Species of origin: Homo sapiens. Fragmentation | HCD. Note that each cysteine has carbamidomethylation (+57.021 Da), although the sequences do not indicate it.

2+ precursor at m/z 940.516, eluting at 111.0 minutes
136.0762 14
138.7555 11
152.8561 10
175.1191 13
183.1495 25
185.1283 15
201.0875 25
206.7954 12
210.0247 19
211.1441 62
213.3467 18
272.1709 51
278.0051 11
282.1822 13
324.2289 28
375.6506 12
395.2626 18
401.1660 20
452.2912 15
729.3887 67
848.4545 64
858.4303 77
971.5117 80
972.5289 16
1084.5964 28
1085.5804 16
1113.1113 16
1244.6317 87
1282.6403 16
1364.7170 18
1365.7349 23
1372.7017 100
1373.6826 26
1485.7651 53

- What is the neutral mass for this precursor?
  Subtract 1.00728 from the m/z and multiply the result by 2: 1879.017 Da.

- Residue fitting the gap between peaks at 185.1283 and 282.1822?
  gap=97.0539; residue=proline (P); residue mass=97.0528

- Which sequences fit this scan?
  LAPLLQCLIEGLSAEPR, firm

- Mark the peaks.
  y1 175.1191, y2 272.1709, y7 729.3887, y8 858.4303, y9 971.5117, y10 1084.5964, y11 1244.6317, y12 1372.7017, y13 1485.7651, y15^2 848.4545, b2 185.1283, b3 282.1822, b4 395.2626, int PL-CO 183.1495, int AE 201.0875, int PL 211.1441, int PLL 324.2289

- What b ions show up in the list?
  b2, b3 and b4.

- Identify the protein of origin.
  Importin subunit beta-1 (KPNB1, Q14974), residues 449 to 465.